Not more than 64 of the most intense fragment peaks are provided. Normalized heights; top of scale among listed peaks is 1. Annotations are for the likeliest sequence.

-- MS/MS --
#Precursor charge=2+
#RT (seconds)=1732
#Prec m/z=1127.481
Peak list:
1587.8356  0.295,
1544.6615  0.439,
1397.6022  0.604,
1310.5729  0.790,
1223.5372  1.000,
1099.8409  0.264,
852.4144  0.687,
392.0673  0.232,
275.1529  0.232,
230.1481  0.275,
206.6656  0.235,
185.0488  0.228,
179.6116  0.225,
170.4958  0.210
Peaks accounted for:
mz,ion
852.4144,y8
1223.5372,y11
1310.5729,y12
1397.6022,y13
1544.6615,y14
230.1481,b2
Shortlist:
* TKM[Oxidation]M[Oxidation]WFSSPC[Carbamidomethyl]NPSGSVYSR 0.90
Modified residues: oxidation on M3, oxidation on M4 and carbamidomethylation on C10
Elemental formula: C96H144N26O31S3
Bonds covered: 6 of 18
Protein's organism: Flavobacterium johnsoniae

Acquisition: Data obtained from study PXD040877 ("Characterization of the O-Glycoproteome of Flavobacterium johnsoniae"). Taxon: Flavobacterium johnsoniae UW101. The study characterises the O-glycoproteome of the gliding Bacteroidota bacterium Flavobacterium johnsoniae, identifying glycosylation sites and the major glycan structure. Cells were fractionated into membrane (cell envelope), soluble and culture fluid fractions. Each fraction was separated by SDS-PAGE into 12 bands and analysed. Experimental condition: strain: UW101; material: soluble fraction; extract: SDS-PAGE gel bands, trypsin digest. Proteins were cut into peptides with trypsin. The instrument was Orbitrap Fusion Lumos.